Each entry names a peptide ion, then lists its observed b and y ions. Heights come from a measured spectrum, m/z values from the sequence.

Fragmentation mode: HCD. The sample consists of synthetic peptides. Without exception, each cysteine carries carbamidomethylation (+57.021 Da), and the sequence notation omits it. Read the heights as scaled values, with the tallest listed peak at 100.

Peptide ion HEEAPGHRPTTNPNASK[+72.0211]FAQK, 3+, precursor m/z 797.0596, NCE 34
147.113	22	y1
267.109	100	b2
275.171	24	y2
346.208	43	y3
396.151	29	b3
467.188	40	b4
780.425	14	y6
805.377	21	b15++
848.893	30	b16++
948.951	17	b17++
961.995	73	y17++
997.514	30	y18++
1058.004	15	b19++
1062.035	38	y19++
1062.558	57	y9
1126.556	22	y20++

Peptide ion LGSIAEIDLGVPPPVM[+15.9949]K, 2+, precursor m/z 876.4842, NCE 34
147.113	25	y1
171.113	8	b2
258.145	14	b3
294.148	6	y2
371.229	3	b4
442.266	2	b5
490.269	9	y4
571.309	10	b6
587.322	21	y5
684.375	100	y6
783.443	3	y7
799.420	2	b8
1068.576	3	y10
1068.594	3	b11

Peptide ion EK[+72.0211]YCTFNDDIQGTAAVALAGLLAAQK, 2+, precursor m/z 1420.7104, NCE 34
147.113	39	y1
275.171	30	y2
330.166	100	b2
346.208	63	y3
417.246	70	y4
493.229	54	b3
530.330	64	y5
643.414	21	y6
700.435	92	y7
771.472	53	y8
884.556	27	y9
955.594	79	y10
1054.662	23	y11
1125.699	23	y12
1354.805	24	y15
1482.864	20	y16

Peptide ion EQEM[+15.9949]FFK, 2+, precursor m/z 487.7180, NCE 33
147.113	100	y1
258.108	10	b2
294.181	67	y2
359.167	10	y5++
441.250	45	y3
588.285	25	y4
717.328	40	y5

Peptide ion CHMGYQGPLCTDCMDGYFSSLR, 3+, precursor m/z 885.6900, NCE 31
175.119	45	y1
288.203	10	y2
298.097	24	b2
375.235	21	y3
386.703	1	y6++
417.655	14	b7++
429.137	17	b3
462.267	39	y4
466.181	18	b8++
486.159	12	b4
522.723	16	b9++
538.247	1	y9++
602.738	6	b10++
609.336	62	y5
618.263	6	y10++
649.222	18	b5
653.262	1	b11++
675.776	2	y11++
710.776	5	b12++
726.300	1	y12++
772.399	24	y6
777.281	42	b6
790.791	1	b13++
829.420	100	y7
834.302	75	b7
911.384	5	y15++
931.355	5	b8
939.895	10	y16++
942.336	1	b16++
944.447	81	y8
1044.439	51	b9
1075.488	36	y9
1140.917	2	b19++
1179.487	1	y20++
1204.470	17	b10
1235.518	39	y10
1305.517	1	b11
1350.545	26	y11
1420.544	1	b12
1451.593	32	y12
1611.624	7	y13
1878.782	1	y16

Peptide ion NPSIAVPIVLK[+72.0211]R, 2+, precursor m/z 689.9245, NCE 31
175.119	31	y1
212.103	33	b2
299.135	18	b3
375.235	3	y2
399.266	21	y6++
412.219	16	b4
483.256	25	b5
488.319	5	y3
584.377	1	y10++
587.388	6	y4
632.903	2	y11++
700.472	1	y5
797.524	100	y6
896.593	25	y7
967.630	69	y8
1080.714	14	y9
1167.746	11	y10

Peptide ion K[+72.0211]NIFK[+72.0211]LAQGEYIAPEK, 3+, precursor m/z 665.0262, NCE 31
147.113	57	y1
276.155	23	y2
315.166	43	b2
373.208	100	y3
388.221	27	b5++
428.250	50	b3
444.245	56	y4
444.763	11	b6++
480.282	11	b7++
553.280	14	y10++
557.329	16	y5
572.822	8	b9++
575.319	23	b4
637.343	7	b10++
709.880	3	y12++
720.393	27	y6
775.435	34	b5
849.435	5	y7
888.519	14	b6
906.457	50	y8
959.556	8	b7
1034.515	11	y9
1105.552	9	y10
1218.636	2	y11
1273.679	1	b10

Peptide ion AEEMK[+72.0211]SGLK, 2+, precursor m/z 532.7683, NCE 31
147.113	40	y1
201.087	80	b2
260.197	5	y2
302.687	1	y5++
317.218	27	y3
330.130	6	b3
368.207	9	y6++
404.250	42	y4
432.728	8	y7++
459.715	3	b8++
461.170	1	b4
497.250	10	y8++
604.366	41	y5
661.286	2	b5
735.407	34	y6
748.318	2	b6
864.450	100	y7
918.424	1	b8
993.492	5	y8

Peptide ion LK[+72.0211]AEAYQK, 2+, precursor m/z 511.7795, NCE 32
147.113	49	y1
275.171	24	y2
314.207	33	b2
385.245	15	b3
438.235	9	y3
438.727	4	b7++
455.237	11	y7++
509.272	21	y4
585.324	9	b5
638.314	14	y5
709.352	100	y6
876.446	1	b7
909.468	30	y7

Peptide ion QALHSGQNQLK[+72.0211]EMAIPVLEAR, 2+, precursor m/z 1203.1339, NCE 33
175.119	15	y1
246.156	19	y2
375.199	9	y3
488.283	13	y4
594.299	5	b6
684.404	100	y6
797.488	15	y7
836.401	3	b8
868.525	10	y8
1721.864	10	b15